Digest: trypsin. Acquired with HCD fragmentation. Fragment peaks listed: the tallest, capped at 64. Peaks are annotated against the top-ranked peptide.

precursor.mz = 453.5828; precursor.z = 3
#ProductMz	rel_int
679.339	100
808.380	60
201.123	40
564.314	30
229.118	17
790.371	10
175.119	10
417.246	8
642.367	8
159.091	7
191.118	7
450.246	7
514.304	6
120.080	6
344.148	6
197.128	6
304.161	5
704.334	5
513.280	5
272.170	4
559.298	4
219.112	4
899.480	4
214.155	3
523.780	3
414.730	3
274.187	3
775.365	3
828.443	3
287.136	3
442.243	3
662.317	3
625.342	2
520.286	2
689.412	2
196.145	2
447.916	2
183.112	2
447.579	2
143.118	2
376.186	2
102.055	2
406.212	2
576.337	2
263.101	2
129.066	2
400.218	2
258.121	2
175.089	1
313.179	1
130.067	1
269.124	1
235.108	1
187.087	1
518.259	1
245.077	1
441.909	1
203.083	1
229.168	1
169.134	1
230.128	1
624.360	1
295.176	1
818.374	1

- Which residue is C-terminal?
  Residue: arginine (R).

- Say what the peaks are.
  - 120.080: imm. F
- 159.091: imm. W
- 175.119: y1+
- 214.155: a2+
- 272.170: y2+
- 295.176: b3-H2O+
- 313.179: y5-NH3++
- 406.212: y6-NH3++
- 414.730: y6++
- 442.243: b4-H2O+
- 447.579: parent-H2O+++
- 447.916: parent-NH3+++
- 450.246: y7++
- 513.280: b5-H2O+
- 514.304: y4+
- 523.780: y8++
- 559.298: y9++
- 625.342: y5-NH3+
- 642.367: y5+
- 828.443: y6+
- 899.480: y7+

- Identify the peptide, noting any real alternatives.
  QIAFAWQNKPR
Posterior probability: 0.99
Alternatives: none in contention

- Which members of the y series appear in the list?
  y1, y2, y4, y5, y6, y7, y8 and y9.

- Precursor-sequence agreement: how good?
  Expected m/z 453.5824; deviation +0.8 ppm.

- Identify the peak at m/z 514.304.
  The peak at m/z 514.304 is assigned to y4+, which represents the last 4 residues (NKPR), charge 1+.